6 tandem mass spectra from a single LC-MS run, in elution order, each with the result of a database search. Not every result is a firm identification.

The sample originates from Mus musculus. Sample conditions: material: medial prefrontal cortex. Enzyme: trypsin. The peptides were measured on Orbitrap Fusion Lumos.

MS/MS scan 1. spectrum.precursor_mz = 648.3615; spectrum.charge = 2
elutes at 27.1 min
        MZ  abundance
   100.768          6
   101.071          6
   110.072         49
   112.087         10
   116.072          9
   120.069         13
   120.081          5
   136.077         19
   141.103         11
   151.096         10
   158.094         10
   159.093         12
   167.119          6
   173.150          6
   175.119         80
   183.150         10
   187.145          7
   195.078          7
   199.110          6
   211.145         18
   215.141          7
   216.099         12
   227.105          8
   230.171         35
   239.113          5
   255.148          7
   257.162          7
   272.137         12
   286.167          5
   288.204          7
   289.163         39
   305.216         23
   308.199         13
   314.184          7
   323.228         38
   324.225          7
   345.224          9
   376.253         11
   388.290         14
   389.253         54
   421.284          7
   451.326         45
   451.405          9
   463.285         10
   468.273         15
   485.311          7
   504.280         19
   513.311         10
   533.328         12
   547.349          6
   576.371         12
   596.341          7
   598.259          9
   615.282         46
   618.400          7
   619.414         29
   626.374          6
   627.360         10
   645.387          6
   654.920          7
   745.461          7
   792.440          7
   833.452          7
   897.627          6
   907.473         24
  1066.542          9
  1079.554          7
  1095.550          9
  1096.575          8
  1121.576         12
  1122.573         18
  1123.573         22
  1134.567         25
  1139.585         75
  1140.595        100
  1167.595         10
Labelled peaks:
* 175.12 = y(1) +R
* 288.20 = y(2) +I
* 389.25 = y(3) +T
* 504.28 = y(4) +D
* 463.29 = b(2) +[TMTpro]-GT
* 576.37 = b(3) +I
* 792.44 = b(5) +SE
* 907.47 = b(6) +D
* 158.09 = y(1)-NH3
* 645.39 = b(4)-H2O
* 112.09 = R-NH3 immonium
* 305.22 = cleaved tag
Peptide: [TMTpro]-GTISEDTIR
Reliability: favoured
Lower-ranked matches: [TMTpro]-GTLSEDTIR (outside chance)
Leucine and isoleucine cannot be told apart here.

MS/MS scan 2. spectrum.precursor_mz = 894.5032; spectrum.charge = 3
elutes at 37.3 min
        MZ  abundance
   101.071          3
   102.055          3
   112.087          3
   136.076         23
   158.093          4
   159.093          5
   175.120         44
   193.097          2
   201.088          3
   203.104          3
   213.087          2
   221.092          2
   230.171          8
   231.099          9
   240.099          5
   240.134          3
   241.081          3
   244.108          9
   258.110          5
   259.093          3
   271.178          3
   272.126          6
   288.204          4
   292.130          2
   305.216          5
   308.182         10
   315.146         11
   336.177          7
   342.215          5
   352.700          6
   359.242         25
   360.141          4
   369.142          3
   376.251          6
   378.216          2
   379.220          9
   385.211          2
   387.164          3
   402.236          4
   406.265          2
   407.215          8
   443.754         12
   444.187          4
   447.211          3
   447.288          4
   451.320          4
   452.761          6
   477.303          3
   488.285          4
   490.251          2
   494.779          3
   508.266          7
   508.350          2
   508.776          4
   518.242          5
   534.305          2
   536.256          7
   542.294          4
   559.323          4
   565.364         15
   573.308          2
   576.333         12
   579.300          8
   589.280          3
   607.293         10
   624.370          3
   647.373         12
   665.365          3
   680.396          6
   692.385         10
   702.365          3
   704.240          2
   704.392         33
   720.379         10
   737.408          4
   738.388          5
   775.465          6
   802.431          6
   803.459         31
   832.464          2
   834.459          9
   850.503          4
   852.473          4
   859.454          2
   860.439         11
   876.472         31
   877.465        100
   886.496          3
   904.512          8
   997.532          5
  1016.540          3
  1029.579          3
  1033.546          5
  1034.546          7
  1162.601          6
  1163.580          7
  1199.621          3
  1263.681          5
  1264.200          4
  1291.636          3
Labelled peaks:
* 175.12 = y(1) +R
* 997.53 = y(9)
* 1199.62 = y(11) +TT
* 1029.58 = y(16) 2+
* 406.27 = b(1) +[TMTpro]-T
* 477.30 = b(2) +A
* 624.37 = b(3) +F
* 158.09 = y(1)-NH3
* 102.06 = E immonium
* 112.09 = R-NH3 immonium
* 305.22 = cleaved tag
Peptide: [TMTpro]-TAFPSK[TMTpro]LETTPTTSPLPER
Reliability: probable
Lower-ranked matches: none
Calculated mass: 2680.4933 Da
Intensity explained: 10%
Bonds covered: 6 of 18
Order taken from the database: P4-E8, P11-E18

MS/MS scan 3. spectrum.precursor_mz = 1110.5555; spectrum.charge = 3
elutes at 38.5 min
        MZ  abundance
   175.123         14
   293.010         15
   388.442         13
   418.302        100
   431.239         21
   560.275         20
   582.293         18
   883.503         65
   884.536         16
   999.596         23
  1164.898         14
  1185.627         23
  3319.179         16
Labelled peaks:
* 431.24 = y(3) +QQR
* 560.28 = y(4) +E
* 883.50 = y(7) +PLL
* 1185.63 = y(10) +SSQ
* 418.30 = b(1) +[TMTpro]-L
* 999.60 = b(7)
* 582.29 = int PPSTQA
Peptide: [TMTpro]-LPPSTQAPSVNGVC[Carbamidomethyl]TDTDSSQPLLEQQR
Reliability: uncertain
Lower-ranked matches: none

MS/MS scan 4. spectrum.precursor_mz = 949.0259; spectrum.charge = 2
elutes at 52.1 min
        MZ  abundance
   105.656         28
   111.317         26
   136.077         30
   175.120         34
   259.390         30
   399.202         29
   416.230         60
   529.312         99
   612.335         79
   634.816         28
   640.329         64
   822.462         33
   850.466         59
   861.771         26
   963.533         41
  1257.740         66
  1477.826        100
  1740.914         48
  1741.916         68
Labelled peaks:
* 175.12 = y(1) +R
* 416.23 = y(4) +PSG
* 529.31 = y(5) +I
* 1257.74 = y(11)
* 1477.83 = y(13) +GY
* 640.33 = b(3) +[TMTpro]-DGY
* 850.47 = b(5) +PI
* 963.53 = b(6) +I
* 399.20 = y(4)-NH3
* 612.34 = a(3)
* 136.08 = Y immonium
Peptide: [TMTpro]-DGYPIILYEIPSGR
Reliability: secure
Lower-ranked matches: none
Calculated mass: 1896.0318 Da
Intensity explained: 70%
Bonds covered: 7 of 13
Order taken from the database: G2-Y3, P4-I5, L7-E9, P11-G13

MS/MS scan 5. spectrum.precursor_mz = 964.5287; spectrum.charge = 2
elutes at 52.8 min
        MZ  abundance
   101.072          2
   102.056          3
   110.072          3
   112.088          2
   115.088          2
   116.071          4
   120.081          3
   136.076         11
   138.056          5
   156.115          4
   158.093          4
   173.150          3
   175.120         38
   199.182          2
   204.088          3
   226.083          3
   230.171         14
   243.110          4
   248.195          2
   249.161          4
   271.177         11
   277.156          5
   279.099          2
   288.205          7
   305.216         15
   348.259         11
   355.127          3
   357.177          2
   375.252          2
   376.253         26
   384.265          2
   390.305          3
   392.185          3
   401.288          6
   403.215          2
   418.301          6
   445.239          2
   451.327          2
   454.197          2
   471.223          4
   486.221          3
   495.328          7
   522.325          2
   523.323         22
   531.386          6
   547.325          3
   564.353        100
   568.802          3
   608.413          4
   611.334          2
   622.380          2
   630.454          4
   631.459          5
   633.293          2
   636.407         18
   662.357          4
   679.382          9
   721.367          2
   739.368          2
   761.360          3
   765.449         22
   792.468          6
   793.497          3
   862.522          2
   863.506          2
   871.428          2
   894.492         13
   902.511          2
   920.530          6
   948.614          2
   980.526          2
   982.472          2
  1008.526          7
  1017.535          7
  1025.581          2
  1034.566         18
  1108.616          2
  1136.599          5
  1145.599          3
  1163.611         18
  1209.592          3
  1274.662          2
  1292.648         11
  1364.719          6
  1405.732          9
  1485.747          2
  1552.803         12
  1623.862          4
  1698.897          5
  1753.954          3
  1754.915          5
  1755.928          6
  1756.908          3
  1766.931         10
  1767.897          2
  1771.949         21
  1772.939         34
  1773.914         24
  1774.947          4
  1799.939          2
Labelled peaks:
* 175.12 = y(1) +R
* 288.21 = y(2) +I
* 401.29 = y(3) +I
* 564.35 = y(4) +Y
* 679.38 = y(5) +D
* 792.47 = y(6) +L
* 920.53 = y(7) +Q
* 1034.57 = y(8) +N
* 1163.61 = y(9) +E
* 1292.65 = y(10) +E
* 1405.73 = y(11) +L
* 1552.80 = y(12) +F
* 376.25 = b(1) +[TMTpro]-A
* 523.32 = b(2) +F
* 636.41 = b(3) +L
* 765.45 = b(4) +E
* 894.49 = b(5) +E
* 1008.53 = b(6) +N
* 1136.60 = b(7) +Q
* 1364.72 = b(9) +LD
* 1753.95 = b(12) +YII
* 158.09 = y(1)-NH3
* 271.18 = y(2)-NH3
* 384.27 = y(3)-NH3
* 547.33 = y(4)-NH3
* 662.36 = y(5)-NH3
* 902.51 = y(7)-H2O
* 1017.54 = y(8)-NH3
* 1145.60 = y(9)-H2O
* 348.26 = a(1)
* 495.33 = a(2)
* 608.41 = a(3)
* 243.11 = int NQ
* 249.16 = int YI-CO
* 277.16 = int YI
* 279.10 = int DY
* 357.18 = int QLD
* 392.19 = int LDY
* 471.22 = int NQLD
* 486.22 = int LEEN
* 101.07 = Q immonium
* 102.06 = E immonium
* 112.09 = R-NH3 immonium
* 120.08 = F immonium
* 136.08 = Y immonium
* 305.22 = cleaved tag
Peptide: [TMTpro]-AFLEENQLDYIIR
Reliability: secure
Lower-ranked matches: none
Calculated mass: 1927.0376 Da
Intensity explained: 67%
Bonds covered: 12 of 12
Order taken from the database: none

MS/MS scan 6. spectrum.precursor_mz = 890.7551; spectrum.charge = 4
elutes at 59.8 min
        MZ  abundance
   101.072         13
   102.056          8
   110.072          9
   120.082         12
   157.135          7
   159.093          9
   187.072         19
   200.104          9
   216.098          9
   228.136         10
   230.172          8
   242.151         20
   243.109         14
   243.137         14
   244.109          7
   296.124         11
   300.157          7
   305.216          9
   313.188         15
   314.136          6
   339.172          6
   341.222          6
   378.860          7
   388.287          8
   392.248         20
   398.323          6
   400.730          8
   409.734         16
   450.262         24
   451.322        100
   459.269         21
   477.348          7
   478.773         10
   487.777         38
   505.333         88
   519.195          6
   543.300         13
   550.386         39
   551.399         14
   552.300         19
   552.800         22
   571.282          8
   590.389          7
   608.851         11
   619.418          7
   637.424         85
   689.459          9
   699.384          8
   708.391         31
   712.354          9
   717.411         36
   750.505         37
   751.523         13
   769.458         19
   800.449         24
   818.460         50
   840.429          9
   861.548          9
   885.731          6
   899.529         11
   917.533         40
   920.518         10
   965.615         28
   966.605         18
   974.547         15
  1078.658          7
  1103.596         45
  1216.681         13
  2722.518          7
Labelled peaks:
* 451.32 = y(1) +K[TMTpro]
* 550.39 = y(2) +V
* 637.42 = y(3) +S
* 750.51 = y(4) +L
* 392.25 = b(1) +[TMTpro]-S
* 505.33 = b(2) +I
* 717.41 = b(4) +PD
* 818.46 = b(5) +T
* 917.53 = b(6) +V
* 974.55 = b(7) +G
* 1103.60 = b(8) +E
* 1216.68 = b(9) +L
* 619.42 = y(3)-H2O
* 861.55 = y(5)-NH3
* 800.45 = b(5)-H2O
* 899.53 = b(6)-H2O
* 187.07 = int GE
* 200.10 = int QA
* 216.10 = int SQ
* 228.14 = int LN
* 242.15 = int LQ
* 243.11 = int NQ
* 243.14 = int EL
* 296.12 = int PDT-H2O
* 300.16 = int GEL
* 313.19 = int LQA
* 314.14 = int PDT
* 341.22 = int LNL
* 101.07 = Q immonium
* 102.06 = E immonium
* 305.22 = cleaved tag
Peptide: [TMTpro]-SIPDTVGELQAIELNLNQNQISQLSVK[TMTpro]
Reliability: secure
Lower-ranked matches: none
Calculated mass: 3558.9754 Da
Intensity explained: 63%
Bonds covered: 12 of 26
Order taken from the database: P3-D4, Q10-Q23